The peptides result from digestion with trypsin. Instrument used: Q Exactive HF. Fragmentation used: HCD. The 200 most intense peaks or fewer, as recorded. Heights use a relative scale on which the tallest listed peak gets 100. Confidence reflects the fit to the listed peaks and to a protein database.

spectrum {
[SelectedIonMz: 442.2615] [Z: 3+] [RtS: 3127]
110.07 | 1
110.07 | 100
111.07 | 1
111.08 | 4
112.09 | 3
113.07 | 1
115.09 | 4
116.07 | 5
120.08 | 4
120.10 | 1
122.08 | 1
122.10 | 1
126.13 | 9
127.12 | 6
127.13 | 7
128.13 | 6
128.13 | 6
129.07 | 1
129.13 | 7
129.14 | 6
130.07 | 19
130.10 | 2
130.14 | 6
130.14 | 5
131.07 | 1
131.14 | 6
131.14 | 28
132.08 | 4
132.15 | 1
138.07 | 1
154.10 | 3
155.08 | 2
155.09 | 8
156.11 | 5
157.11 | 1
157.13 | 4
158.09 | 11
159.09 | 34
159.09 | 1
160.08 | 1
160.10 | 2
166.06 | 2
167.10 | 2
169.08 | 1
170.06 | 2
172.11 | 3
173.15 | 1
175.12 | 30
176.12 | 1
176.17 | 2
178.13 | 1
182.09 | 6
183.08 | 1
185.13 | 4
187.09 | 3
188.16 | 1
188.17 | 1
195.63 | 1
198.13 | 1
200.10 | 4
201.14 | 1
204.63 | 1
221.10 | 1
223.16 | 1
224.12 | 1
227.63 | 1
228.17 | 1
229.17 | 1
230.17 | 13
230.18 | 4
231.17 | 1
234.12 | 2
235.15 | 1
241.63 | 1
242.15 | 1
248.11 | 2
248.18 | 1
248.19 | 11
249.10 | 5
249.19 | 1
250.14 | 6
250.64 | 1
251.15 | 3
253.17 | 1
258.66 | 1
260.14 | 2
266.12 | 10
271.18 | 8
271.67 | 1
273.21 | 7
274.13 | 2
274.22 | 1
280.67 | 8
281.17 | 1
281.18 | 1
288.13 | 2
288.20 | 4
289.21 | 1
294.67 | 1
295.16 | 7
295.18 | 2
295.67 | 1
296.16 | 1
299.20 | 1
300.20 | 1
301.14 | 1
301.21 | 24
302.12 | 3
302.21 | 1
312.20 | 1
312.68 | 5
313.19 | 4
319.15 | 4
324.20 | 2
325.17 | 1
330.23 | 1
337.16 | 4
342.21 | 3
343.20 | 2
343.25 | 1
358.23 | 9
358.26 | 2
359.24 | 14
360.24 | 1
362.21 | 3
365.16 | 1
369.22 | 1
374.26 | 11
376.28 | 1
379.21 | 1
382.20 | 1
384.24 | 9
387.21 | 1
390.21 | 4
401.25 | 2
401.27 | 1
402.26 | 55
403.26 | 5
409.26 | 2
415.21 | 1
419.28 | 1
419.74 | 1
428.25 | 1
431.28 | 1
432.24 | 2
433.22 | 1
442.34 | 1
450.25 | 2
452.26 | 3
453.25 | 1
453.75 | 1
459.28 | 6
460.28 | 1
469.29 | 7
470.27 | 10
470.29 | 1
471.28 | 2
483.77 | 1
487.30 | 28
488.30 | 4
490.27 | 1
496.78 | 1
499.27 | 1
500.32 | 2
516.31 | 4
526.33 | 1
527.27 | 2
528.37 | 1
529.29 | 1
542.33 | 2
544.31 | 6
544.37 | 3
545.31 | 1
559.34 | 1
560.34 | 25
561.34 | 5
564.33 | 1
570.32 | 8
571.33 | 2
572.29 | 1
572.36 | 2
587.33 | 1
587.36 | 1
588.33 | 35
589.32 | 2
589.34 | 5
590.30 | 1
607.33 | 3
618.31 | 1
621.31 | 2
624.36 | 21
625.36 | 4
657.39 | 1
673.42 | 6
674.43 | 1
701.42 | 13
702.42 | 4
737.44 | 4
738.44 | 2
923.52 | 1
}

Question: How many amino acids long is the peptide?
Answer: Residue count: 9.

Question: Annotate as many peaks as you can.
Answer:
| m/z | ion |
|---|---|
| 110.07 | Imm-H |
| 111.08 | Imm-H iso1 |
| 112.09 | Imm-R-NH3 |
| 126.13 | reporter ion |
| 127.12 | reporter ion |
| 127.13 | reporter ion |
| 128.13 | reporter ion |
| 128.13 | reporter ion |
| 129.13 | reporter ion |
| 129.14 | reporter ion |
| 130.14 | reporter ion |
| 130.14 | reporter ion |
| 131.14 | reporter ion |
| 131.14 | reporter ion |
| 132.15 | reporter ion iso1 |
| 157.11 | y1-H2O |
| 157.13 | internal AL-CO |
| 158.09 | y1-NH3 |
| 159.09 | Imm-W |
| 159.09 | y1-NH3 iso1 |
| 160.10 | Imm-W iso1 |
| 172.11 | internal QA-CO |
| 175.12 | y1 |
| 176.12 | y1 iso1 |
| 185.13 | internal AL |
| 200.10 | internal QA |
| 223.16 | internal LH-CO |
| 230.17 | tag ion |
| 231.17 | tag ion iso1 |
| 251.15 | internal LH |
| 260.14 | internal TW-CO |
| 266.12 | internal HQ |
| 271.18 | y2-NH3 |
| 273.21 | a1 |
| 274.22 | a1 iso1 |
| 288.13 | internal TW |
| 288.20 | y2 |
| 301.21 | b1 |
| 302.21 | b1 iso1 |
| 312.68 | y5++ |
| 313.19 | internal QAL |
| 337.16 | internal HQA |
| 342.21 | y3-NH3 |
| 359.24 | y3 |
| 360.24 | y3 iso1 |
| 369.22 | y6++ |
| 374.26 | a2 |
| 379.21 | internal LHQ |
| 384.24 | b2-H2O |
| 402.26 | b2 |
| 403.26 | b2 iso1 |
| 419.74 | b5++ |
| 450.25 | internal LHQA |
| 469.29 | y4-H2O |
| 470.27 | y4-NH3 |
| 470.29 | y4-H2O iso1 |
| 471.28 | y4-NH3 iso1 |
| 483.77 | b6++ |
| 487.30 | y4 |
| 488.30 | y4 iso1 |
| 560.34 | a3 |
| 561.34 | a3 iso1 |
| 570.32 | b3-H2O |
| 571.33 | b3-H2O iso1 |
| 588.33 | b3 |
| 589.34 | b3 iso1 |
| 607.33 | y5-NH3 |
| 624.36 | y5 |
| 625.36 | y5 iso1 |
| 673.42 | a4 |
| 674.43 | a4 iso1 |
| 701.42 | b4 |
| 702.42 | b4 iso1 |
| 737.44 | y6 |
| 738.44 | y6 iso1 |
| 923.52 | y7 |

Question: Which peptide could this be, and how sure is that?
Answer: {"(+229.16)-ATWLHQALR": "99%"}

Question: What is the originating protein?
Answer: C-terminal-binding protein 1 (CTBP1, Q13363), residues 143 to 151.

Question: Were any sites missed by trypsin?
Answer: Count: 0.

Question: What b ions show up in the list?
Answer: b1, b2, b3, b4, b5 and b6.

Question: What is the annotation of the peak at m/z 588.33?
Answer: The peak at m/z 588.33 is assigned to b3, which represents the first 3 residues (ATW), charge 1+.